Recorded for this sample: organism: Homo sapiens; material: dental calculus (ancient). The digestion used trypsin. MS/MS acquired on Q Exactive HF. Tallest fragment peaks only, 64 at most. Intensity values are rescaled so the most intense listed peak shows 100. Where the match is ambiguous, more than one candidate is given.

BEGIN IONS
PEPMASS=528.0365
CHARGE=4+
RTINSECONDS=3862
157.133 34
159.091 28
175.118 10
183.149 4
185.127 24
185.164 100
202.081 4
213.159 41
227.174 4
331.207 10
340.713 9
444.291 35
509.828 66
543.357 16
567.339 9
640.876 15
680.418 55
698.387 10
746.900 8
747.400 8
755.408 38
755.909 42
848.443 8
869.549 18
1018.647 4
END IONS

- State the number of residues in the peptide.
  Length: 18 residues.

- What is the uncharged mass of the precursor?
  In daltons, 2108.117, from (m/z − 1.00728) × 4.

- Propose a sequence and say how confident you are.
  IVNSWNDFDPLKHVIVGR (firm, 99%)

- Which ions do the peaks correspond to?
  imm(W) = 159.091; y1 = 175.118; a2 = 185.164; int(NS) = 202.081; b2 = 213.159; y3 = 331.207; y6++ = 340.713; y4 = 444.291; y9++ = 509.828; y5 = 543.357; y10++ = 567.339; y11++ = 640.876; y6 = 680.418; y12++ = 698.387; y13-NH3++ = 746.900; y13-NH3++ M+1 = 747.400; y13++ = 755.408; y13++ M+1 = 755.909; y14++ = 848.443; y9 = 1018.647

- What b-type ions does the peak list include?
  b2.

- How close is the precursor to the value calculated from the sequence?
  The deviation from the calculated m/z of 528.0365 is +0.1 ppm.

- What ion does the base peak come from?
  The peak at m/z 185.164 comes from a2, that is, the first 2 residues (IV), charge 1+, minus CO.

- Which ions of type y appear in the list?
  y1, y3, y4, y5, y6, y9, y10, y11, y12, y13 and y14.